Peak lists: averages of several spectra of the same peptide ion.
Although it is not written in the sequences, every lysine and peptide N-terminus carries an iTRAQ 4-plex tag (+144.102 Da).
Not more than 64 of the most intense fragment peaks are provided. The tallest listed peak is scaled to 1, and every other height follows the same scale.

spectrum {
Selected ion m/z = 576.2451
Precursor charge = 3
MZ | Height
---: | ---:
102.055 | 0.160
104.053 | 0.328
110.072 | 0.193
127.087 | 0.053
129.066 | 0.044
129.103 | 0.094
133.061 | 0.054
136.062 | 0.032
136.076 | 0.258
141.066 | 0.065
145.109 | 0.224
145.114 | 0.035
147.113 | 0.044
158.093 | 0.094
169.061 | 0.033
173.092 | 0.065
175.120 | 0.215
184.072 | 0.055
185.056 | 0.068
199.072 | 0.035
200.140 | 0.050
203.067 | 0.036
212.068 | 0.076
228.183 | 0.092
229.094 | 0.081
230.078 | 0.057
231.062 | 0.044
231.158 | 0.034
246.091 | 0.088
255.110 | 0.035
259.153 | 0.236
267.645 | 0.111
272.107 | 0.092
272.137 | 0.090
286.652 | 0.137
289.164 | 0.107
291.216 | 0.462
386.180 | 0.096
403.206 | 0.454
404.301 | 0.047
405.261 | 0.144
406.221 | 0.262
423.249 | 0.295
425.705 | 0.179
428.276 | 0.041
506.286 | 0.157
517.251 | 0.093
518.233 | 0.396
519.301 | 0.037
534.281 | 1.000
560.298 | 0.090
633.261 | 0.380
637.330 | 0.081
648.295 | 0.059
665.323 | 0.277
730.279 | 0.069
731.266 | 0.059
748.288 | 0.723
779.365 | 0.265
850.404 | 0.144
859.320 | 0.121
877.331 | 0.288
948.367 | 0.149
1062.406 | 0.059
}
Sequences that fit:
#1 NFQMNAEDDDNNR	0.99
PTMs: only the fixed ones | Formula: C65[13C]3H103N22[15N]O28S | Intensity explained: 70% | Bond coverage: 12 of 12 | Residues whose order the peaks leave open: none
Explained peaks: 102.055 is immonium E; 104.053 is immonium M; 145.109 is whole tag; 158.093 is y1-NH3; 175.120 is y1; 203.067 is int. DD-CO; 229.094 is int. NN; 230.078 is int. DN; 231.062 is int. DD; 231.158 is a1; 246.091 is int. MN; 259.153 is b1; 272.137 is y2-NH3; 289.164 is y2; 386.180 is y3-NH3; 403.206 is y3; 406.221 is b2; 506.286 is a3; 517.251 is b3-NH3; 518.233 is y4; 534.281 is b3; 633.261 is y5; 637.330 is a4; 648.295 is b4-NH3; 665.323 is b4; 730.279 is y6-H2O; 731.266 is y6-NH3; 748.288 is y6; 779.365 is b5; 850.404 is b6; 859.320 is y7-H2O; 877.331 is y7; 948.367 is y8; 1062.406 is y9

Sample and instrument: Sampled organism(s): Plasmodium falciparum. The fragmentation method was HCD.